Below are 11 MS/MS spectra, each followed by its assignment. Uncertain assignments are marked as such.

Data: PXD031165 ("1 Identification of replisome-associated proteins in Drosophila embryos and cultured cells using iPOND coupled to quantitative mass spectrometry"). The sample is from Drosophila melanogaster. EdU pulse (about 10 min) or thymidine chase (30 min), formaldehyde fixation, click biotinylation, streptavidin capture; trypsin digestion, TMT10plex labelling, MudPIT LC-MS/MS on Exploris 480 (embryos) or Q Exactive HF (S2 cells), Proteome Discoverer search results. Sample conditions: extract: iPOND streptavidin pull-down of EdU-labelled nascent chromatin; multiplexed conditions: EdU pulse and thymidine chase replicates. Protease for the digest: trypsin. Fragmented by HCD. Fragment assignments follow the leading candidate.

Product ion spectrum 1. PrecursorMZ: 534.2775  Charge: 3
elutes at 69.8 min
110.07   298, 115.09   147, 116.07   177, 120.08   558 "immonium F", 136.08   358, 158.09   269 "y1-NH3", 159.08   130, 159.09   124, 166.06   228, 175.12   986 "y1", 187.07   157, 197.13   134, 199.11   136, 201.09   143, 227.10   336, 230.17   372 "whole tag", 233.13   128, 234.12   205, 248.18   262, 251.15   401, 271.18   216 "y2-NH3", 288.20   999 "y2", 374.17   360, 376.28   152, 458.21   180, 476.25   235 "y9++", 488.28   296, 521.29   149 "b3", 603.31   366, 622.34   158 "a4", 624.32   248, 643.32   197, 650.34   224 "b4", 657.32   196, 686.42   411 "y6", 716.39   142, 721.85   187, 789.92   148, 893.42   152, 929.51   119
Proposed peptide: [TMT6plex]-SFGEAGDGLVELR + a sodium ion in place of a proton (+21.982 Da) (site open)
Match confidence: possible

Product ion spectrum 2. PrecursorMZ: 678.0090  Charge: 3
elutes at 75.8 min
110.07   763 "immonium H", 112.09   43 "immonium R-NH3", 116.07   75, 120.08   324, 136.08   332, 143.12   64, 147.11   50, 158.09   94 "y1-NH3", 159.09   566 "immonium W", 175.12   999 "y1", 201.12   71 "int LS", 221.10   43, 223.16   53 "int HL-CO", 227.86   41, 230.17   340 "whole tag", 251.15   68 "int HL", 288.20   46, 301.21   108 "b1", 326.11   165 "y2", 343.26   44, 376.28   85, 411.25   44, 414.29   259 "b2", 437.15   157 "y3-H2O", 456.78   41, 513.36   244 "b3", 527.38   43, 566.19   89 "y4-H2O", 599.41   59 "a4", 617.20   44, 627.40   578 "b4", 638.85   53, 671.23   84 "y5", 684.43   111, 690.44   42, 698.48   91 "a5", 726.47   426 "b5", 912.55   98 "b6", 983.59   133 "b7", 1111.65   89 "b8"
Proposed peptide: [TMT6plex]-ALVNVWAQHLSEEC[Trioxidation]R
Match confidence: probable

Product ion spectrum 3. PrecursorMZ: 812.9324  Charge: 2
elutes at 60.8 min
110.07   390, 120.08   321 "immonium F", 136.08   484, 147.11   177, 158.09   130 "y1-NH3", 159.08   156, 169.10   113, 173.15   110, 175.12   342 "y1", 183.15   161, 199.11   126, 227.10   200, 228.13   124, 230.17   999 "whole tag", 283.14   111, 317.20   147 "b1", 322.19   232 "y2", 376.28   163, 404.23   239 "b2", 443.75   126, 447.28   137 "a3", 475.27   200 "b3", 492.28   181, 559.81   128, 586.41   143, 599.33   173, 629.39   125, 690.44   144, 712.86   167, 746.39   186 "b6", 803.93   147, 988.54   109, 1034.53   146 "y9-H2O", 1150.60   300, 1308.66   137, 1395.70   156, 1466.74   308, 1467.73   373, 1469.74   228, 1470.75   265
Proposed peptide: [TMT6plex]-SSAPSSLQVSEFR with an M+1 precursor
Match confidence: confident

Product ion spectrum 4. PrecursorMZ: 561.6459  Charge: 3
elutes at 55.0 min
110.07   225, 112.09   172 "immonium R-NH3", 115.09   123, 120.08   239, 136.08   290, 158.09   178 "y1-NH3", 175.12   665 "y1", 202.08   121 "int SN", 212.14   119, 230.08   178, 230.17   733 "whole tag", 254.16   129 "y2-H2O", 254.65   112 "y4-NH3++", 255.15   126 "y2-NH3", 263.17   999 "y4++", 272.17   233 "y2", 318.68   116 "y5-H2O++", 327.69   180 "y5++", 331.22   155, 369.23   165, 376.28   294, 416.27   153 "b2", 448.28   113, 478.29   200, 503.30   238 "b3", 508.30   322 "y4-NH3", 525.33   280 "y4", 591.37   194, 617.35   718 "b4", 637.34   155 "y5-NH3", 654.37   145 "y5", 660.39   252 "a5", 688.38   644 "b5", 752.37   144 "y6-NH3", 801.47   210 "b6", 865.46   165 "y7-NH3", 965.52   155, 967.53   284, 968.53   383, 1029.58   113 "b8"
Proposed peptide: [TMT6plex]-SVSNALLDEPRPR
Match confidence: probable

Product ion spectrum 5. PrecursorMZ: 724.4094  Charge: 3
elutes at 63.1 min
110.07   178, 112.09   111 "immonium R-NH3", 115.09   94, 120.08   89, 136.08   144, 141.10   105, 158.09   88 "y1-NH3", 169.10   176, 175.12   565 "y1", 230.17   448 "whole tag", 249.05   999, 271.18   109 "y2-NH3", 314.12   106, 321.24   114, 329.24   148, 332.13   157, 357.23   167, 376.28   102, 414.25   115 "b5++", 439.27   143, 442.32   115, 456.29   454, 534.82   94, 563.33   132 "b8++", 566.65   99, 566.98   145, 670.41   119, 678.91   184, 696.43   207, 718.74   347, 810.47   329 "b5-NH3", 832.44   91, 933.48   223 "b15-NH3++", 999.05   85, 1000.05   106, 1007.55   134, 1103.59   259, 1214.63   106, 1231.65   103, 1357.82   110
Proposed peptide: [TMT6plex]-LAEQRAQVLASEIDELR with an M+1 precursor
Match confidence: possible

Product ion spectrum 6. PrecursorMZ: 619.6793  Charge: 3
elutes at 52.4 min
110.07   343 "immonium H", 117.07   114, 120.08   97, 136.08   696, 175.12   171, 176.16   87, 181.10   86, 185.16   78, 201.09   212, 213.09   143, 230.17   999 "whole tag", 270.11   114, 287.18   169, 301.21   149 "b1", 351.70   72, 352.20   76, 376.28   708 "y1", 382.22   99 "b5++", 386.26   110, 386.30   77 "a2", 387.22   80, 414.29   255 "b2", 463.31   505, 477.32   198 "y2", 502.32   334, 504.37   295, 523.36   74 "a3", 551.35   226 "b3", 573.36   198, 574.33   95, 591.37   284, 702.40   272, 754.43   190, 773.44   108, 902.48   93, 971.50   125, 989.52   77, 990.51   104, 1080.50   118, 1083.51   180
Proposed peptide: [TMT6plex]-ALHPDESADTITK[TMT6plex] with an M+1 precursor
Match confidence: confident

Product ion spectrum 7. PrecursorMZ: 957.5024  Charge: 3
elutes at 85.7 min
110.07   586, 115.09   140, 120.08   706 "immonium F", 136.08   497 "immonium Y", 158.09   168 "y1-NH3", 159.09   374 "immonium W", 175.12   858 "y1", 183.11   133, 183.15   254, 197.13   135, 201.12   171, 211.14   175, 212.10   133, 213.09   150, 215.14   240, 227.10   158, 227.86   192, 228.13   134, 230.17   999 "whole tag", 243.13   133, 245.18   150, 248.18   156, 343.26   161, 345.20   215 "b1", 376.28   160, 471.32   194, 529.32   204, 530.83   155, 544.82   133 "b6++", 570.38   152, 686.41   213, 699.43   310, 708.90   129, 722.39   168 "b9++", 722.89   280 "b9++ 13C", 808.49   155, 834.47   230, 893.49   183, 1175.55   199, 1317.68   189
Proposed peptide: [TMT6plex]-DVEGK[TMT6plex]TPEEVIEYNAVFWER with an M+2 precursor
Match confidence: possible

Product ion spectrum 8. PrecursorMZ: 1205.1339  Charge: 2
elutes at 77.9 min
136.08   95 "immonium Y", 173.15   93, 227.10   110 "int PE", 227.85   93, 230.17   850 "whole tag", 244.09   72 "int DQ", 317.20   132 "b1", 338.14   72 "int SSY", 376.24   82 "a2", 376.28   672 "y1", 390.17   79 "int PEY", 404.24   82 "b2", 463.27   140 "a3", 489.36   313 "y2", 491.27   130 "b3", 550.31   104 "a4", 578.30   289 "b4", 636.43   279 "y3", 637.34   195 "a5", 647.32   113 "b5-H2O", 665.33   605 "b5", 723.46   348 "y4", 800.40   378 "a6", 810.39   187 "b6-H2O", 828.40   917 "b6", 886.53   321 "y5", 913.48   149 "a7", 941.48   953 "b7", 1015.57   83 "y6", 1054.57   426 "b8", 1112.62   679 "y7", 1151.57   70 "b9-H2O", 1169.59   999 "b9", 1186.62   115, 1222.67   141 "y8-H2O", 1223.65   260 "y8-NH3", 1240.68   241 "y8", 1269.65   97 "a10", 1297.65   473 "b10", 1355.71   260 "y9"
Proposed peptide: [TMT6plex]-SSSSSYLIDQPEYSFLK[TMT6plex]
Match confidence: confident

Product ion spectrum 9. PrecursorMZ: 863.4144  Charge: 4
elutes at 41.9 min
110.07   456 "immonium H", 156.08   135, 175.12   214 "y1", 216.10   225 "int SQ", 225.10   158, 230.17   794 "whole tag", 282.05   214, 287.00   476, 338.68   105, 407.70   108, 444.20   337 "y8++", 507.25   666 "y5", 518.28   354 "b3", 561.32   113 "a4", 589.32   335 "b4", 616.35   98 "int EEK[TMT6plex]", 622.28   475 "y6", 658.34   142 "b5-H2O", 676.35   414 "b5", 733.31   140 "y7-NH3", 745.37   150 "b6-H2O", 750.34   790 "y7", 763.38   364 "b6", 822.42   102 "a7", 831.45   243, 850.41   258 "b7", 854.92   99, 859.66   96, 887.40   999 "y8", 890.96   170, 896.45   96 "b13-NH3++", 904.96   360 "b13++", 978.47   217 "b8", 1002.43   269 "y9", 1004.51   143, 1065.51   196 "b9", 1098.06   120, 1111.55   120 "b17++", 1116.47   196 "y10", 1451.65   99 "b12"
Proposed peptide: [TMT6plex]-SSNASSSQSQEEK[TMT6plex]PTSQLNN[Deamidated]HQDASSSR
Match confidence: possible

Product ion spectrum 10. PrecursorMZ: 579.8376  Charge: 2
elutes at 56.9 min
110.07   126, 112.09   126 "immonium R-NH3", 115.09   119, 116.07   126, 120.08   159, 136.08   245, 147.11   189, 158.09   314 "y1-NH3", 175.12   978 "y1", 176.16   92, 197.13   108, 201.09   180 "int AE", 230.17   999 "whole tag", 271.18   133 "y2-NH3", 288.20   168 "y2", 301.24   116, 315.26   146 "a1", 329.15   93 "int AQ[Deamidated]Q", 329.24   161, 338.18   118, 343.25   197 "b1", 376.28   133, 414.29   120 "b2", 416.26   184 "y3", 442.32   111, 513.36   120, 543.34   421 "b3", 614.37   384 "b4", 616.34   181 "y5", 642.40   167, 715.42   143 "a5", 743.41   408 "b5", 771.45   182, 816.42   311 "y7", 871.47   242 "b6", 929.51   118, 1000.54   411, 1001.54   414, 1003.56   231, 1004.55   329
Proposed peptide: [TMT6plex]-LAEAQ[Deamidated]QLR
Match confidence: confident

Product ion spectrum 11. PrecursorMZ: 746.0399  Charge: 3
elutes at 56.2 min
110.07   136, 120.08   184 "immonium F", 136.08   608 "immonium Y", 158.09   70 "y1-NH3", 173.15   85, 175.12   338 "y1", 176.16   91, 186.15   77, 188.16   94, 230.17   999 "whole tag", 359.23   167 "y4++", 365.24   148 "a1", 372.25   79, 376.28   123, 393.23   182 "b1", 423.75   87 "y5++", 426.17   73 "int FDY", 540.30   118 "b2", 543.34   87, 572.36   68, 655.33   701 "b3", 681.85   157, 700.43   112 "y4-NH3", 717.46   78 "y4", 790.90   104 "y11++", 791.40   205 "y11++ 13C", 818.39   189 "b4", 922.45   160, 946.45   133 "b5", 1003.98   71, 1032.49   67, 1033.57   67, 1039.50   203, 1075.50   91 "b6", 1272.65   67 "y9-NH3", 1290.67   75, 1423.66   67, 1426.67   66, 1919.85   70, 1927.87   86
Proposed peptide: [TMT6plex]-YFDYQEQGEEGQK[TMT6plex]R with an M+1 precursor
Match confidence: probable